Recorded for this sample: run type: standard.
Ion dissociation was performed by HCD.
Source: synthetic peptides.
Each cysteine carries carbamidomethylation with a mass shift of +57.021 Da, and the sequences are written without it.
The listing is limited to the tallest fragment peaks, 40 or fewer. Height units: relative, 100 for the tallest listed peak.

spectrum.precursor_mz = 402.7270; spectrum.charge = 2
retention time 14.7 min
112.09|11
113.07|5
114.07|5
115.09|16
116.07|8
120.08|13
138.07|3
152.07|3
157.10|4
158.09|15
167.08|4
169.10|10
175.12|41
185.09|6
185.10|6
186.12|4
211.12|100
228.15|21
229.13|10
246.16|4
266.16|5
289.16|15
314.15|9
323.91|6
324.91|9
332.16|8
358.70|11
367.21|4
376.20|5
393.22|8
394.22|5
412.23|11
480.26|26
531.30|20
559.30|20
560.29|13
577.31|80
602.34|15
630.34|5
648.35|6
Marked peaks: y_1 175.12 | y_2 246.16 | y_3 393.22 | y_4 480.26 | y_5 577.31 | y_5(2+) 289.16 | y_6(2+) 367.21 | b_2 228.15 | b_4 412.23 | b_5 559.30 | b_6 630.34 | y_1-17 158.09 | y_2-17 229.13 | y_3-17 376.20 | y_5-17 560.29 | y_6-17(2+) 358.70 | b_2-17 211.12 | a_5 531.30 | a_6 602.34 | internal PS-28 157.10 | internal PS-18 167.08 | internal PS 185.09 | internal PSF-18 314.15 | internal PSF 332.16 | imm(R-17) 112.09 | imm(F) 120.08
Rank 1: ARPSFAR
Confidence: almost certain
PTMs: none; Calculated monoisotopic mass: 803.4402 Da; Precursor mass error: -1.0 ppm; Intensity explained: 84%; Observed mass: 803.439 Da; Order not shown by the fragments: none